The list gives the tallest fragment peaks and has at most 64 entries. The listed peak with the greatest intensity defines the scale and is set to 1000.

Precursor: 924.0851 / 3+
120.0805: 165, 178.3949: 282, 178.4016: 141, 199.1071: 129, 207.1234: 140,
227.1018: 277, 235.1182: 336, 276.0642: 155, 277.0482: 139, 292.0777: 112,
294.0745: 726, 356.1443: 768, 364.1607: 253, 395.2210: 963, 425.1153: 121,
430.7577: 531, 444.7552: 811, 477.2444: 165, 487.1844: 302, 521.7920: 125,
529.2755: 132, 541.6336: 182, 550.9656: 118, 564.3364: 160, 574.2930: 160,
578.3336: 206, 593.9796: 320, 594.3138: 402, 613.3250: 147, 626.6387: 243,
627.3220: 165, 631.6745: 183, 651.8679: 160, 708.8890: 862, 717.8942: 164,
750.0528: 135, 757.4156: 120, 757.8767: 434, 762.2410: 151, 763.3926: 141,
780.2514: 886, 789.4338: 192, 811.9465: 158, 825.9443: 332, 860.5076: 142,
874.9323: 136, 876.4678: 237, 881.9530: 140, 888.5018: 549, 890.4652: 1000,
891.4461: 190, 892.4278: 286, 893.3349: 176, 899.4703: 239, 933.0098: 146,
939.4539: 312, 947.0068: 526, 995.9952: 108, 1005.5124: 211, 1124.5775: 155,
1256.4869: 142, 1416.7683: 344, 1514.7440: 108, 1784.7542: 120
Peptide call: (+304.21)-RQMS(+79.97)VPGIFNPHEIPEEMC(+57.02)D
How sure: 99%
Mods: a TMTpro tag on the N-terminus, phosphorylation on S4 and carbamidomethylation on C19 | Elemental formula: C109[13C]7H182N29[15N]2O39PS3 | Error: +1.7 ppm | Share of listed intensity explained: 72% | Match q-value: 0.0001 | Source protein: Exportin-1 (XPO1, O14980) | Organism: Homo sapiens | Order not shown by the fragments: R1-V5, P6-I8, F9-N10, P11-H12, P15-E17, C19-D20
Interpreted peaks:
120.0805: 165 [F immonium], 178.3949: 282 [none], 178.4016: 141 [none], 199.1071: 129 [internal PE-CO], 207.1234: 140 [internal PH-CO],
227.1018: 277 [internal PE], 235.1182: 336 [internal PH], 276.0642: 155 [y2-H2O], 277.0482: 139 [none], 292.0777: 112 [internal MC(+57.02)],
294.0745: 726 [y2], 356.1443: 768 [internal PEE], 364.1607: 253 [internal PHE], 395.2210: 963 [b4-H3PO4 2+], 425.1153: 121 [y3],
430.7577: 531 [none], 444.7552: 811 [b5-H3PO4 2+], 477.2444: 165 [internal PHEI], 487.1844: 302 [internal PEEM], 521.7920: 125 [b7-H3PO4 2+],
529.2755: 132 [internal PGIFN], 541.6336: 182 [none], 550.9656: 118 [none], 564.3364: 160 [none], 574.2930: 160 [internal PHEIP],
578.3336: 206 [b8-H3PO4 2+], 593.9796: 320 [none], 594.3138: 402 [none], 613.3250: 147 [none], 626.6387: 243 [none],
627.3220: 165 [b8 2+], 631.6745: 183 [none], 651.8679: 160 [b9-H3PO4 2+], 708.8890: 862 [b10-H3PO4 2+], 717.8942: 164 [none],
750.0528: 135 [none], 757.4156: 120 [b11-H3PO4 2+], 757.8767: 434 [b10 2+], 762.2410: 151 [y6-H2O], 763.3926: 141 [none],
780.2514: 886 [y6], 789.4338: 192 [b4-H3PO4], 811.9465: 158 [none], 825.9443: 332 [b12-H3PO4 2+], 860.5076: 142 [none],
874.9323: 136 [b12 2+], 876.4678: 237 [none], 881.9530: 140 [none], 888.5018: 549 [b5-H3PO4], 890.4652: 1000 [b13-H3PO4 2+],
891.4461: 190 [none], 892.4278: 286 [none], 893.3349: 176 [y7], 899.4703: 239 [none], 933.0098: 146 [none],
939.4539: 312 [b13 2+], 947.0068: 526 [b14-H3PO4 2+], 995.9952: 108 [b14 2+], 1005.5124: 211 [none], 1124.5775: 155 [b17-H3PO4 2+],
1256.4869: 142 [y10], 1416.7683: 344 [b10-H3PO4], 1514.7440: 108 [b10], 1784.7542: 120 [y15]

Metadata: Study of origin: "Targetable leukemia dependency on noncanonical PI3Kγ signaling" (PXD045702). Biological source: Homo sapiens. The sample: extract: phosphopeptide enrichment (Fe-NTA). Proteins were digested with trypsin. The fragmentation method was HCD, and the measurements were made on Orbitrap Fusion Lumos.